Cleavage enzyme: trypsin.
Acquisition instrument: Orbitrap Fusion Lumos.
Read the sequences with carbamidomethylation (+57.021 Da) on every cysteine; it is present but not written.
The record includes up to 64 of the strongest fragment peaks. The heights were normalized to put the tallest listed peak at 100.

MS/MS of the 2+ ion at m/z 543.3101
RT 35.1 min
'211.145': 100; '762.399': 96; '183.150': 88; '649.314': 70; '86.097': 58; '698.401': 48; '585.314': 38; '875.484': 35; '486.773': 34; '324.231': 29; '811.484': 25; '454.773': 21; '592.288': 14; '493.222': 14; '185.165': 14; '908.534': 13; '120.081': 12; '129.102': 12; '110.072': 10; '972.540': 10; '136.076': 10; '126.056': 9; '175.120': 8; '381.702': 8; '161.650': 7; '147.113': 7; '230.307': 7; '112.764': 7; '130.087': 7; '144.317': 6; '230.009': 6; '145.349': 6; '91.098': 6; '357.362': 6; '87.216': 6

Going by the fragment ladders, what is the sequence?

The precursor m/z of 543.3101 at charge 2+ translates to a neutral mass of 1084.606 Da.

Starting from water plus a proton (19.018), the y series reads from the C-terminus:
y1 175.120: +156.102 = R
y ion 493.222: +318.102 = a stretch that the mass alone does not identify
y ion 592.288: +99.066 = V
y ion 649.314: +57.026 = G
y ion 762.399: +113.085 = L/I
y ion 875.484: +113.085 = L/I
y ion 972.540: +97.056 = P
From the final y ion to the full peptide (MH+): 113.07 = L/I

The b series is read from the N-terminus and starts from a proton (1.007):
b2 211.145: +210.138 = possibly L/I + P
b3 324.231: +113.086 = L/I

Result: LPLLGV[gap 318.102]R, incomplete where a mass is shown. L is written for L/I.

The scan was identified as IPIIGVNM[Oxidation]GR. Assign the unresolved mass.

NM[Oxidation]G weighs 318.100, for the gap of 318.102.
Total: 1084.606 Da calculated, 1084.606 Da from the precursor.

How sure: 99%
Annotation: 175.120 y1 | 493.222 y4 | 592.288 y5 | 649.314 y6 | 762.399 y7 | 381.702 y7(2+) | 875.484 y8 | 972.540 y9 | 486.773 y9(2+) | 211.145 b2 | 324.231 b3 | 585.314 y6-CH4SO | 698.401 y7-CH4SO | 811.484 y8-CH4SO | 908.534 y9-CH4SO | 454.773 y9-CH4SO(2+) | 183.150 a2 | 86.097 imm L/I